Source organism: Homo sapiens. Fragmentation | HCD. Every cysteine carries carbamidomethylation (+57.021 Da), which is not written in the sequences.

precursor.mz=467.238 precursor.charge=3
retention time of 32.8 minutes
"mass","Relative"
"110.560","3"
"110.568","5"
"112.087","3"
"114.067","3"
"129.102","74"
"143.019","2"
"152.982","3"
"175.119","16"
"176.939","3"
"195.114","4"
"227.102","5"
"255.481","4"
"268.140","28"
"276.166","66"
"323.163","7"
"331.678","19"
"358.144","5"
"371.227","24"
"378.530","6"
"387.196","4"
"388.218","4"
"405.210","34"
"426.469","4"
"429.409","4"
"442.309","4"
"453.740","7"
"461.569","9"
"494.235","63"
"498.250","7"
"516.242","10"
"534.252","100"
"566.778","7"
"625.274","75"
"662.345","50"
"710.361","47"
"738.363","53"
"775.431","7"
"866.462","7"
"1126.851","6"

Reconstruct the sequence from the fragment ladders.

A neutral mass of 1398.692 Da follows from the precursor at m/z 467.238 with charge 3+.

We read the y series from the C-terminus, starting from water plus a proton (19.018):
y1 175.119: +156.101 = R
y2 276.166: +101.047 = T
y3 405.210: +129.044 = E
y4 534.252: +129.042 = E
y5 662.345: +128.093 = K
y6 775.431: +113.086 = L/I
Remainder from the last y ion to MH+: 624.27 = a gap that this step does not resolve

b ions: N-terminus first, starting mass one proton (1.007):
b? 268.140: +267.133 = a gap that this step does not resolve
b? 494.235: +226.095 = a gap that may be E + P (this step gives no order)
b? 625.274: +131.039 = M
b? 738.363: +113.089 = L/I
b? 866.462: +128.099 = K

Together the steps give (267.133 Da)(226.095 Da)MLKEETR, with each open stretch written as its mass. I and L are not distinguished.

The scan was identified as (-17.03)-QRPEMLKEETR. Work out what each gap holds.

Gap 267.133 -> (-17.03)-QR (267.133)
Gap 226.095 -> PE (226.095)
Peptide mass: 1398.693 Da (calculated).

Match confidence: firm, 99%
Peak labels:
y1 +R	175.119
y2 +T	276.166
y3 +E	405.210
y4 +E	534.252
y5 +K	662.345
y5^2+	331.678
y6 +L	775.431
y6^2+	388.218
y7^2+ +M	453.740
y9^2+ +PE	566.778
b2 +(-17.03)-QR	268.140
b4 +PE	494.235
b5 +M	625.274
b6 +L	738.363
b7 +K	866.462
b8^2+ +E	498.250
y3-H2O	387.196
y4-H2O	516.242
y5-NH3^2+	323.163
a6	710.361
parent-NH3^3+	461.569
int. PE	227.102
int. PEM	358.144
int. LKE	371.227
imm(R-NH3)	112.087